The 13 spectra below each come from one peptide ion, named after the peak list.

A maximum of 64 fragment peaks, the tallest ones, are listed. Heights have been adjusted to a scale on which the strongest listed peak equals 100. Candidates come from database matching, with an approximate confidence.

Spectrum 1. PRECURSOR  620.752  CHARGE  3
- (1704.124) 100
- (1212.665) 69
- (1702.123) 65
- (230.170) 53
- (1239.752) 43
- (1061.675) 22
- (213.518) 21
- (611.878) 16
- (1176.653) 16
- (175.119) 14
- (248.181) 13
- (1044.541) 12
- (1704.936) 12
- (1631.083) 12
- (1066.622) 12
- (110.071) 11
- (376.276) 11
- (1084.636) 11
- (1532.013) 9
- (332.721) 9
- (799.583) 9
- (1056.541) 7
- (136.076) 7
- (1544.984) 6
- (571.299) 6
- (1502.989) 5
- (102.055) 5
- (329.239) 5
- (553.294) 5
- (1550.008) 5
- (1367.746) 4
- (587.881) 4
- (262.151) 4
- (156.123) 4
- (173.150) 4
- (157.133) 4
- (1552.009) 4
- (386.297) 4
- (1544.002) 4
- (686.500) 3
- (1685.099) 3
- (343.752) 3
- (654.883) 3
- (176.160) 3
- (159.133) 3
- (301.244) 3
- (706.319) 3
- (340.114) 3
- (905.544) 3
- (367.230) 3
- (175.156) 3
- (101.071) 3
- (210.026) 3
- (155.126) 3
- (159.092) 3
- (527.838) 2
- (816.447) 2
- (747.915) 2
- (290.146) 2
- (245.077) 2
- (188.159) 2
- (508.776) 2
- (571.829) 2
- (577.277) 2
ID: (+229.16)-VK(+229.16)LPSGSK(+229.16)K(+229.16)
Reliability: probable
Competing matches: nothing close
Annotation:
- 230.17: intact tag
- 301.24: a1
- 329.24: b1
- 343.75: b2 2+
- 376.28: y1
- 587.88: y7 2+
- 686.50: b2
- 799.58: b3
- 1061.68: y6
- 1532.01: y8

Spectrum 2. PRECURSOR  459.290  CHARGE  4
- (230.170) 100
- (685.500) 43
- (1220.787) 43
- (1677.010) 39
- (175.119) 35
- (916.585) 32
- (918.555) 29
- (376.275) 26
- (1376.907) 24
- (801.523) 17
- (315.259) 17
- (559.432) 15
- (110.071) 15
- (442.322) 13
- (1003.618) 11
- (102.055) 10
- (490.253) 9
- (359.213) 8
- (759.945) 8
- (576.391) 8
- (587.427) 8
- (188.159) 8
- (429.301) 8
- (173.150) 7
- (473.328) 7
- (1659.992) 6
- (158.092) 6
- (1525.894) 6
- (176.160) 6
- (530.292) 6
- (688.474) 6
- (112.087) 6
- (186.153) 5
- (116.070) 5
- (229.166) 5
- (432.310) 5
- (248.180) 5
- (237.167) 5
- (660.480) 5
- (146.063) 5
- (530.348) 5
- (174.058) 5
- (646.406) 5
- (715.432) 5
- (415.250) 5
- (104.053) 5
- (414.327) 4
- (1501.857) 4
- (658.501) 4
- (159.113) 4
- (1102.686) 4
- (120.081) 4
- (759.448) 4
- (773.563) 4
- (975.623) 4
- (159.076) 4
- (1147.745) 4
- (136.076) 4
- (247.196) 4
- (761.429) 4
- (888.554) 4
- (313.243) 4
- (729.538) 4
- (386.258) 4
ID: (+229.16)-K(+229.16)TLDSVAK(+229.16)ER
Reliability: confident
Competing matches: nothing close
Annotation:
- 102.06: immonium E
- 112.09: immonium R-NH3
- 158.09: y1-NH3
- 175.12: y1
- 230.17: intact tag
- 559.43: a1
- 587.43: b1
- 660.48: a2
- 688.47: b2
- 715.43: y4-NH3
- 773.56: a3
- 916.59: b4
- 918.56: y6
- 975.62: a5
- 1003.62: b5
- 1102.69: b6

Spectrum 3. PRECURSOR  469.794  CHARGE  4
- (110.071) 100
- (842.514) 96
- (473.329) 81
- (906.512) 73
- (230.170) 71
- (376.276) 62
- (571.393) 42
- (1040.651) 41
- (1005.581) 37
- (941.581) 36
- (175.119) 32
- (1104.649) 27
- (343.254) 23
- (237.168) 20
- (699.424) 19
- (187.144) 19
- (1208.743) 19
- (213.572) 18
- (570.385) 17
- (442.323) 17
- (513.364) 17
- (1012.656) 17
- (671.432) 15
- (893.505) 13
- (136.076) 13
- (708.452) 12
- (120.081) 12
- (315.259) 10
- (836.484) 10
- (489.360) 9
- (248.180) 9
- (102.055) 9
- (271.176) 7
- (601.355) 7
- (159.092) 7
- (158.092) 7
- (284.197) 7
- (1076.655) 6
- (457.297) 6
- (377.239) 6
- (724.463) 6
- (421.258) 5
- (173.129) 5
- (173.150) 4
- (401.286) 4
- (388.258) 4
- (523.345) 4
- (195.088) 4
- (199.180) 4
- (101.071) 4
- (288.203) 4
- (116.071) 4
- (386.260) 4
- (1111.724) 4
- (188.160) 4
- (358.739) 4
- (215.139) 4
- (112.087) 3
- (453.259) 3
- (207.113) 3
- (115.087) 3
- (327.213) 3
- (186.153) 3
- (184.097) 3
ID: (+229.16)-M(+15.99)K(+229.16)GDVVVSLPK(+229.16)
Reliability: confident
Competing matches: nothing close
Annotation:
- 230.17: intact tag
- 237.17: y2 2+
- 376.28: y1
- 473.33: y2
- 842.51: b4-CH4SO
- 906.51: b4
- 941.58: b5-CH4SO
- 1005.58: b5
- 1040.65: b6-CH4SO
- 1076.66: a6
- 1104.65: b6

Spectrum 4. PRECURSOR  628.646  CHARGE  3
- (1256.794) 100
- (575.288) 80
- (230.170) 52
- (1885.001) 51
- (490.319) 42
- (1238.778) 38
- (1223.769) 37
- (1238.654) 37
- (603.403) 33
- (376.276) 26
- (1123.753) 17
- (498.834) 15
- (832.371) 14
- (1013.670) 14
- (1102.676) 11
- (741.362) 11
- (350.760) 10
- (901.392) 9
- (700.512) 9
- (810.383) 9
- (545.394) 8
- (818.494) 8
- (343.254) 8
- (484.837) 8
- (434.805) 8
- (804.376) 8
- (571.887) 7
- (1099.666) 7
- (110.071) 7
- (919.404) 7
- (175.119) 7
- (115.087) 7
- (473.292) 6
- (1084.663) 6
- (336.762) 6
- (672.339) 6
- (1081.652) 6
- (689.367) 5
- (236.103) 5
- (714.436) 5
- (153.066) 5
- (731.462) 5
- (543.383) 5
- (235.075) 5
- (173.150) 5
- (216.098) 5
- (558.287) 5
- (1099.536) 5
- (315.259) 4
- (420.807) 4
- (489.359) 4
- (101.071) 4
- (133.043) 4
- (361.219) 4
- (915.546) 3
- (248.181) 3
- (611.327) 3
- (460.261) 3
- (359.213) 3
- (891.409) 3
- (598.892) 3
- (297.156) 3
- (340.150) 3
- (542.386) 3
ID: (+229.16)-ETDPC(+57.02)SM(+15.99)SQLNK(+229.16)
Reliability: confident
Competing matches: nothing close
Annotation:
- 101.07: immonium Q
- 133.04: immonium C(cam)
- 230.17: intact tag
- 359.21: b1
- 376.28: y1
- 460.26: b2
- 473.29: y2-NH3
- 490.32: y2
- 575.29: b3
- 603.40: y3
- 672.34: b4
- 714.44: y4-NH3
- 731.46: y4
- 804.38: a5
- 818.49: y5
- 832.37: b5
- 891.41: a6
- 901.39: b6-H2O
- 919.40: b6

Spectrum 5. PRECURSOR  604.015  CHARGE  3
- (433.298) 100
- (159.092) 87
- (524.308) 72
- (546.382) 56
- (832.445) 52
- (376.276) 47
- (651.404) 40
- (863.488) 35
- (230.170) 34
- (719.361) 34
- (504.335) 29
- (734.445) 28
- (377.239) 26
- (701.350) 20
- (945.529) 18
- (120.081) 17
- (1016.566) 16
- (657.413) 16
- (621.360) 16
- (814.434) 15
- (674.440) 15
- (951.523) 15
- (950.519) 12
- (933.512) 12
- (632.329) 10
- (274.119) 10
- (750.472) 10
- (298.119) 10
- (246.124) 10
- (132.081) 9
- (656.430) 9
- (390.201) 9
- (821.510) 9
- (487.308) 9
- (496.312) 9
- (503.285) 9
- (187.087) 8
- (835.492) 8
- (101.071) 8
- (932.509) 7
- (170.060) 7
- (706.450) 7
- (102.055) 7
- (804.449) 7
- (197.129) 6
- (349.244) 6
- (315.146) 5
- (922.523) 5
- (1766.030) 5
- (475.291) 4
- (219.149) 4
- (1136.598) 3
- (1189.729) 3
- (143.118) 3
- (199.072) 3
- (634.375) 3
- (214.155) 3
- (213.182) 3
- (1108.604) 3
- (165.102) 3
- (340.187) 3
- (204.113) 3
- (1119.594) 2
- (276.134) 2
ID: (+229.16)-FFPLESWQIGK(+229.16)
Reliability: confident
Competing matches: nothing close
Annotation:
- 101.07: immonium Q
- 102.06: immonium E
- 120.08: immonium F
- 159.09: immonium W
- 230.17: intact tag
- 246.12: int(SW-CO)
- 274.12: int(SW)
- 315.15: int(WQ)
- 340.19: int(PLE)
- 349.24: a1
- 376.28: y1
- 377.24: b1
- 433.30: y2
- 496.31: a2
- 524.31: b2
- 546.38: y3
- 621.36: b3
- 656.43: y4-H2O
- 657.41: y4-NH3
- 674.44: y4
- 706.45: a4
- 734.45: b4
- 835.49: a5
- 863.49: b5
- 922.52: a6
- 932.51: b6-H2O
- 950.52: b6
- 951.52: b6 isotope
- 1108.60: a7
- 1136.60: b7

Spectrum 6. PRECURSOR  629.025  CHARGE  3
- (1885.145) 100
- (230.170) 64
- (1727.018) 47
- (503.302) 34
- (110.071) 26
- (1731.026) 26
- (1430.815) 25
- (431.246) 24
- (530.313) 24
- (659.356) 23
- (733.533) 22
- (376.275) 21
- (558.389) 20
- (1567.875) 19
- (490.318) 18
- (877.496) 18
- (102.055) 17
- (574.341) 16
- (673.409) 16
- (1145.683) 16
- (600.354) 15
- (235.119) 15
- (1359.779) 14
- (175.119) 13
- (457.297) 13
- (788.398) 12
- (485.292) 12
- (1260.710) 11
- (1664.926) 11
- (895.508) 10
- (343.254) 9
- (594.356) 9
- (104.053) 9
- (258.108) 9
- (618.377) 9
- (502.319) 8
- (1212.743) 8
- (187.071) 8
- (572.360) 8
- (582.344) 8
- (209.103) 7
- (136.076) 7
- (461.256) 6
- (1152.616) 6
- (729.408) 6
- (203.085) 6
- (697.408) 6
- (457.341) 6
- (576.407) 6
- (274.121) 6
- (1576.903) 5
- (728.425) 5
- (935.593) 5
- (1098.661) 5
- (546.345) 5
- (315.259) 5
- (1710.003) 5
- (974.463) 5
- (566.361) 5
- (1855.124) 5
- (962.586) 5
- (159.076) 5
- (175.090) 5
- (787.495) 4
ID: (+229.16)-VSSPPPTIMQQNK(+229.16)
Reliability: confident
Competing matches: nothing close
Annotation:
- 104.05: immonium M
- 230.17: intact tag
- 376.28: y1
- 485.29: b3-H2O
- 490.32: y2
- 503.30: b3
- 572.36: a4
- 582.34: b4-H2O
- 600.35: b4
- 618.38: y3
- 697.41: b5
- 728.43: y4-H2O
- 729.41: y4-NH3
- 877.50: b7-H2O
- 895.51: b7

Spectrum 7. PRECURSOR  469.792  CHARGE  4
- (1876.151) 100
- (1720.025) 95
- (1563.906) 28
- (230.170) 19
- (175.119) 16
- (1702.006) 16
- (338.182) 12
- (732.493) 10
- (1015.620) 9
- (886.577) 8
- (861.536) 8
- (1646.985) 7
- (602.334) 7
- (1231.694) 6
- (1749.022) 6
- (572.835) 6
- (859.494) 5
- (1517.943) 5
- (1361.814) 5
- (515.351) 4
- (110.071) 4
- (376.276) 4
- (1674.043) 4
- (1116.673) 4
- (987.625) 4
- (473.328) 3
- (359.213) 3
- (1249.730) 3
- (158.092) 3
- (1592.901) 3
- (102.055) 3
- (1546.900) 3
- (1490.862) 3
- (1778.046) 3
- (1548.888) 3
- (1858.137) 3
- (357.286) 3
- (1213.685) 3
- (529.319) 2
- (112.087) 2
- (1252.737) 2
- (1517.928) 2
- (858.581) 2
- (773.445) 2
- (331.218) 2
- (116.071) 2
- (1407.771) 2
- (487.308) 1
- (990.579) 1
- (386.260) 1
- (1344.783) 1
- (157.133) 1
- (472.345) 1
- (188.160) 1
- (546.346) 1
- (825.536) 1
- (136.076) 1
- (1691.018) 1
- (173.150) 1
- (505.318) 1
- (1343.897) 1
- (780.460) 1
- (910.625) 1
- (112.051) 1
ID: (+229.16)-EAVK(+229.16)EESIK(+229.16)R
Reliability: confident
Competing matches: nothing close
Annotation:
- 102.06: immonium E
- 112.09: immonium R-NH3
- 158.09: y1-NH3
- 175.12: y1
- 230.17: intact tag
- 331.22: a1
- 359.21: b1
- 515.35: y2-NH3
- 529.32: b3
- 572.84: b6 2+
- 732.49: y4
- 858.58: a4
- 861.54: y5
- 886.58: b4
- 987.63: a5
- 990.58: y6
- 1015.62: b5
- 1213.69: b7-H2O
- 1231.69: b7
- 1344.78: b8
- 1517.94: y9
- 1876.15: prec

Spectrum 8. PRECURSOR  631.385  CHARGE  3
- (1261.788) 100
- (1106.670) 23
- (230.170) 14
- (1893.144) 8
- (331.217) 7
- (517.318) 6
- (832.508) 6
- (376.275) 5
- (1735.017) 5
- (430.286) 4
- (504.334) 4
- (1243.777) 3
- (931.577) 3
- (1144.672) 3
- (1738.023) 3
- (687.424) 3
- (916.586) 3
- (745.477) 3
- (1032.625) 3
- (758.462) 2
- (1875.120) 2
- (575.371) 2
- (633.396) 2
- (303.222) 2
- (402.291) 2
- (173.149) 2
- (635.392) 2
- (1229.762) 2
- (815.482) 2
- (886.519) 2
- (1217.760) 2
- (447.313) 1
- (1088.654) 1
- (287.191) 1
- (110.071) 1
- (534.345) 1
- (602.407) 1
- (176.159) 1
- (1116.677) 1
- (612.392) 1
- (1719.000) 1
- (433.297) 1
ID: (+229.16)-LTK(+229.16)DNNLTTGK(+229.16)
Reliability: probable
Competing matches: nothing close
Annotation:
- 230.17: intact tag
- 376.28: y1
- 433.30: y2
- 517.32: y3-NH3
- 534.35: y3
- 635.39: y4
- 916.59: b4
- 1116.68: a6
- 1144.67: b6

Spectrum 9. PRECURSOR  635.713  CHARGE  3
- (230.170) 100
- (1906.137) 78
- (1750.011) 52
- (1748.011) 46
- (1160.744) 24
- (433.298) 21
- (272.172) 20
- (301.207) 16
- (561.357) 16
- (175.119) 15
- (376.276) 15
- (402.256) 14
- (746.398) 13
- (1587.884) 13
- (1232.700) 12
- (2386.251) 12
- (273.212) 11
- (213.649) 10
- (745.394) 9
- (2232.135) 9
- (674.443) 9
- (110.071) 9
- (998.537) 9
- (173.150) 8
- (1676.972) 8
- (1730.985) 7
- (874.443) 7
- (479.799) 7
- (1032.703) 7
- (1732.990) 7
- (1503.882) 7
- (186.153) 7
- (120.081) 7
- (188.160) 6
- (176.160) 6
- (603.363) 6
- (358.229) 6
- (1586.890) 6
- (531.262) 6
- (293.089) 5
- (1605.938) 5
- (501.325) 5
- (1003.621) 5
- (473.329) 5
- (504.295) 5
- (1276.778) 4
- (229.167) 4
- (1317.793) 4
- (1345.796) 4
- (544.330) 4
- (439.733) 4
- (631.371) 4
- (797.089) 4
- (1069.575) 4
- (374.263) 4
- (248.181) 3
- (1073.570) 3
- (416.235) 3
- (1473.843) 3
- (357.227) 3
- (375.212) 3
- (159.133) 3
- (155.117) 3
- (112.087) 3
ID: (+229.16)-ATVEDEK(+229.16)LQGK(+229.16)
Reliability: confident
Competing matches: nothing close
Annotation:
- 230.17: intact tag
- 273.21: a1
- 301.21: b1
- 374.26: a2
- 376.28: y1
- 402.26: b2
- 433.30: y2
- 473.33: a3
- 501.33: b3
- 544.33: y3-NH3
- 561.36: y3
- 674.44: y4
- 745.39: b5
- 874.44: b6
- 1160.74: y6
- 1503.88: y9

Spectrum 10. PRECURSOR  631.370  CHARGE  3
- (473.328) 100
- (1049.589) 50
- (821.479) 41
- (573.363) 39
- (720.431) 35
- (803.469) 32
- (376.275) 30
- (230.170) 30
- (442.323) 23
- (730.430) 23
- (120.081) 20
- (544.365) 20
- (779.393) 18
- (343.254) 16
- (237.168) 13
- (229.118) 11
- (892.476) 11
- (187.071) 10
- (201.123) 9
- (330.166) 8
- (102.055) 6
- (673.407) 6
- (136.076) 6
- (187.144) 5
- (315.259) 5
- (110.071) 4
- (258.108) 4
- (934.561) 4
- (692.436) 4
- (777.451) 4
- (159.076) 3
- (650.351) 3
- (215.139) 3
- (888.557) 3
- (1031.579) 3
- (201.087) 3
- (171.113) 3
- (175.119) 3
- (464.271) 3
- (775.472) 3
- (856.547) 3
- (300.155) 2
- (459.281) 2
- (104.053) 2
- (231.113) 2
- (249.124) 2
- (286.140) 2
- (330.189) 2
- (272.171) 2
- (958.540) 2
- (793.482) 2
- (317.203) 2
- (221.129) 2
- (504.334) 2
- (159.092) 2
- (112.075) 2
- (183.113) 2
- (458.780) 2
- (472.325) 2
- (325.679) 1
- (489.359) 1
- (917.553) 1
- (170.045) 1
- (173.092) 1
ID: (+229.16)-IVMFTIDIGEAPK(+229.16)
Reliability: confident
Competing matches: nothing close
Annotation:
- 102.06: immonium E
- 104.05: immonium M
- 120.08: immonium F
- 159.08: int(GE-CO)
- 171.11: int(IG)
- 173.09: int(EA-CO)
- 187.07: int(GE)
- 187.14: int(TI-CO)
- 201.09: int(EA)
- 201.12: int(ID-CO)
- 215.14: int(TI)
- 221.13: int(FT-CO)
- 229.12: int(ID)
- 230.17: intact tag
- 231.11: int(FT-H2O)
- 237.17: y2 2+
- 249.12: int(FT)
- 258.11: int(GEA)
- 286.14: int(DIG)
- 300.16: int(IGE)
- 315.26: a1
- 330.17: int(TID)
- 343.25: b1
- 376.28: y1
- 442.32: b2
- 473.33: y2
- 544.37: y3
- 573.36: b3
- 673.41: y4
- 692.44: a4
- 720.43: b4
- 730.43: y5
- 793.48: a5
- 803.47: b5-H2O
- 821.48: b5
- 934.56: b6
- 958.54: y7
- 1031.58: b7-H2O
- 1049.59: b7

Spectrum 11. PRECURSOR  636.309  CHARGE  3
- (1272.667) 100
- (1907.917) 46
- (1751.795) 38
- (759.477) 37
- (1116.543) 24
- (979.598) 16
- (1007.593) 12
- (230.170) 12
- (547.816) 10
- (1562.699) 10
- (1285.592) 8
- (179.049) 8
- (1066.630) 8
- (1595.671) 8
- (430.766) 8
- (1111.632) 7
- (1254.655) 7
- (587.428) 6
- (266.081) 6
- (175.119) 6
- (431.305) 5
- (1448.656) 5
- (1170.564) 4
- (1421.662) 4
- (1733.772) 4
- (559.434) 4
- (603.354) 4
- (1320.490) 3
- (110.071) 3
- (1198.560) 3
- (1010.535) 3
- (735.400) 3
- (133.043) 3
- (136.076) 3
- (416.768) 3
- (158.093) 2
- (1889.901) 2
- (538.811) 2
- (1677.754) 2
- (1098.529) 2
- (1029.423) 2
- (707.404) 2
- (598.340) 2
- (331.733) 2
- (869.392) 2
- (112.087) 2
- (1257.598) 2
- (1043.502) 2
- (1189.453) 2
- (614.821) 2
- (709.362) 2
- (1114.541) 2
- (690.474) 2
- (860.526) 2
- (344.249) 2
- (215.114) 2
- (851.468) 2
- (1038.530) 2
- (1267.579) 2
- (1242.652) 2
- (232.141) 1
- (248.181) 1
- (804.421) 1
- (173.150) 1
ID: (+229.16)-K(+229.16)MC(+57.02)C(+57.02)C(+57.02)SYNIGR
Reliability: probable
Competing matches: nothing close
Annotation:
- 112.09: immonium R-NH3
- 133.04: immonium C(cam)
- 136.08: immonium Y
- 158.09: y1-NH3
- 175.12: y1
- 215.11: y2-NH3
- 230.17: intact tag
- 232.14: y2
- 559.43: a1
- 587.43: b1
- 690.47: a2
- 709.36: y6
- 869.39: y7
- 1010.54: a4
- 1029.42: y8
- 1038.53: b4
- 1170.56: a5
- 1189.45: y9
- 1198.56: b5
- 1257.60: a6
- 1267.58: b6-H2O
- 1285.59: b6
- 1320.49: y10
- 1448.66: b7
- 1562.70: b8

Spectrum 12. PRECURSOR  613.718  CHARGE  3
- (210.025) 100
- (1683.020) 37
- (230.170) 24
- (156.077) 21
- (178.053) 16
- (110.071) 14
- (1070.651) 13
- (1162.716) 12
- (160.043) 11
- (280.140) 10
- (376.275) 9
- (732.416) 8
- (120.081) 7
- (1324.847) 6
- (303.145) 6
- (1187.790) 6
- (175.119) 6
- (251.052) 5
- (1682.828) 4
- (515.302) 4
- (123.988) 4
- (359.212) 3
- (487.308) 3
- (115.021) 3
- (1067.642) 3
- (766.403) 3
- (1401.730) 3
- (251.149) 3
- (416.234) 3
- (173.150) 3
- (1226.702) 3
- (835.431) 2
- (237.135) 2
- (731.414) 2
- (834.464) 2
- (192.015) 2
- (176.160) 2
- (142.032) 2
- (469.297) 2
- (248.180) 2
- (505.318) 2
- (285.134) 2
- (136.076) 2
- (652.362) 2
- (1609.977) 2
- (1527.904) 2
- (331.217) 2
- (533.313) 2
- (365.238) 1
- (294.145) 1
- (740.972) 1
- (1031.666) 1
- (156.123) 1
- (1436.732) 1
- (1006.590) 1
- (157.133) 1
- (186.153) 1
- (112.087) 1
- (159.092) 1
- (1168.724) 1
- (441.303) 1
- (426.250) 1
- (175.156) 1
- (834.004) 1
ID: (+229.16)-EGVHGGLINK(+229.16)K(+229.16)
Reliability: probable
Competing matches: nothing close
Annotation:
- 110.07: immonium H
- 230.17: intact tag
- 331.22: a1
- 359.21: b1
- 376.28: y1
- 416.23: b2
- 487.31: a3
- 515.30: b3
- 652.36: b4
- 740.97: y10 2+
- 766.40: b6
- 1187.79: y7
- 1324.85: y8

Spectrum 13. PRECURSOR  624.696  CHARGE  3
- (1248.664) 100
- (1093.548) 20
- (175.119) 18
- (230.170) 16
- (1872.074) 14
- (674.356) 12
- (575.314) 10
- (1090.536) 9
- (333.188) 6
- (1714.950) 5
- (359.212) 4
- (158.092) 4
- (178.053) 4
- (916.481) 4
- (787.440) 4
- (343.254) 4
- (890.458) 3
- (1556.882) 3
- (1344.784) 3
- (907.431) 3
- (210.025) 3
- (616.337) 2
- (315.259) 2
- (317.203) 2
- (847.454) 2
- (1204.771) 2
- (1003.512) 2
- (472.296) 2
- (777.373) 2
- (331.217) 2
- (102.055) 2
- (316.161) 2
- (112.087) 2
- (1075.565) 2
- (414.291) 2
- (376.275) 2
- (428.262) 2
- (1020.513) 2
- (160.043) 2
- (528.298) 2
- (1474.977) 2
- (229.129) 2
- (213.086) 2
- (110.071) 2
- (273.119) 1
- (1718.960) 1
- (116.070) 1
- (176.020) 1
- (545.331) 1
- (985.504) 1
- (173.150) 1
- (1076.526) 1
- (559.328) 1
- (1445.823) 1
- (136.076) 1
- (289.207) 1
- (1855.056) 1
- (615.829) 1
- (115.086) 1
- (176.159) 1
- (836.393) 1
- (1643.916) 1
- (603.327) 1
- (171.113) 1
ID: (+229.16)-SPNPSFEK(+229.16)VPVGR
Reliability: probable
Competing matches: nothing close
Annotation:
- 102.06: immonium E
- 112.09: immonium R-NH3
- 158.09: y1-NH3
- 175.12: y1
- 230.17: intact tag
- 289.21: a1
- 317.20: b1
- 428.26: y4
- 528.30: b3
- 1344.78: y10
- 1872.07: prec

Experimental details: The biological material was derived from Homo sapiens. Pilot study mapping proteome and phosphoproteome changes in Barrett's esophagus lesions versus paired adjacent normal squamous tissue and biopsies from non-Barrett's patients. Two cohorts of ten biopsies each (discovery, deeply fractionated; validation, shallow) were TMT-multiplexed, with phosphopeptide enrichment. Biopsies lysed in 8 M urea, homogenized, reduced/alkylated, trypsin digested, TMT-11plex labelled and pooled; offline reverse-phase fractionation (discovery cohort); TiO2 phosphopeptide enrichment; Easy nLC 1200 nanoflow LC on Q Exactive HF-X, HCD; MaxQuant search. Cleaved with trypsin. The spectra were recorded on Q Exactive HF-X. Fragment m/z values are singly charged equivalents where a charge could be assigned, and as recorded otherwise.